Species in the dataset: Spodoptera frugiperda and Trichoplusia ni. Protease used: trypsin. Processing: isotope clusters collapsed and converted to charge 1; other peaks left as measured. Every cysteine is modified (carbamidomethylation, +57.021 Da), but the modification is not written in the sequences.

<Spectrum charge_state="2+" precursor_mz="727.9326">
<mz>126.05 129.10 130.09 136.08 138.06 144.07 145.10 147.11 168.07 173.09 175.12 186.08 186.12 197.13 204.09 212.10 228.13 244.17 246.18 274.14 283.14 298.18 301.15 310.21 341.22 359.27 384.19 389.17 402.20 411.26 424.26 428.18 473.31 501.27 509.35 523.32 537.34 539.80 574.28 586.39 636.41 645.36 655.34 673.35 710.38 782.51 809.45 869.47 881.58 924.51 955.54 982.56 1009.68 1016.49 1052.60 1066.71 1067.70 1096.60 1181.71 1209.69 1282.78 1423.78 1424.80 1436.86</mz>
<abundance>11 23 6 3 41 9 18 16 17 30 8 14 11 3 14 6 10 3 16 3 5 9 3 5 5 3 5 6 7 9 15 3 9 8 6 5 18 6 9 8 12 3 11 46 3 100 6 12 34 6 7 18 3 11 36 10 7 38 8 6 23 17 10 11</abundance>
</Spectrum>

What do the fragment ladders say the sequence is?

At charge 2+, a precursor m/z of 727.9326 gives a neutral mass of 1453.851 Da.

With water plus a proton (19.018) as the starting point, the y ladder from the C-terminus reads:
y1 147.11: +128.09 = K
y2 246.18: +99.07 = V
y3 359.27: +113.09 = L/I
y4 473.31: +114.04 = N
y5 586.39: +113.08 = L/I
y7 782.51: +196.12 = a mass that would fit P + V
y8 881.58: +99.07 = V
y9 1009.68: +128.10 = K
y10 1066.71: +57.03 = G
y12 1282.78: +216.07 = a mass that would fit D + T, or E + S
Mass difference, last y ion to MH+: 172.08 = a mass that would fit A + T

b ladder, starting at 1.007 for a proton, read from the N-terminus:
b2 173.09: +172.08 = a mass that would fit A + T
b3 274.14: +101.05 = T
b4 389.17: +115.03 = D
b6 574.28: +185.11 = a mass that would fit G + K
b7 673.35: +99.07 = V
b9 869.47: +196.12 = a mass that would fit P + V
b10 982.56: +113.09 = L/I
b11 1096.60: +114.04 = N
b12 1209.69: +113.09 = L/I
MH+ minus water minus the last b ion: 227.16 = a mass that would fit A + R, or K + V

That gives [172.08 Da]TDGKV[196.12 Da]LNLVK; these steps do not settle the rest. L is written for L/I.

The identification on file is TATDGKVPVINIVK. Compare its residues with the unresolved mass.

Gap 172.08 -> TA (172.085)
Gap 196.12 -> PV (196.121)
Calculated mass 1453.850 Da; observed 1453.851 Da.

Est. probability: 0.99
Labelled peaks: 782.51 is y7, 673.35 is b7, 1096.60 is b11, 881.58 is y8, 173.09 is b2, 129.10 is y1-H2O, 1282.78 is y12, 537.34 is PVINI internal, 145.10 is a2, 982.56 is b10, 147.11 is y1, 246.18 is y2, 424.26 is PVIN internal, 869.47 is b9, 636.41 is PVINIV internal, 655.34 is b7-H2O, 186.12 is GK internal, 1066.71 is y10, 228.13 is IN internal, 473.31 is y4, 574.28 is b6, 586.39 is y5, 402.20 is TDGK internal, 1209.69 is b12, 130.09 is y1-NH3, 389.17 is b4, 539.80 is b11-H2O 2+, 310.21 is PVI internal, 341.22 is INI internal, 1009.68 is y9, 359.27 is y3, 645.36 is a7, 301.15 is DGK internal, 428.18 is b5-H2O, 274.14 is b3, 197.13 is VP internal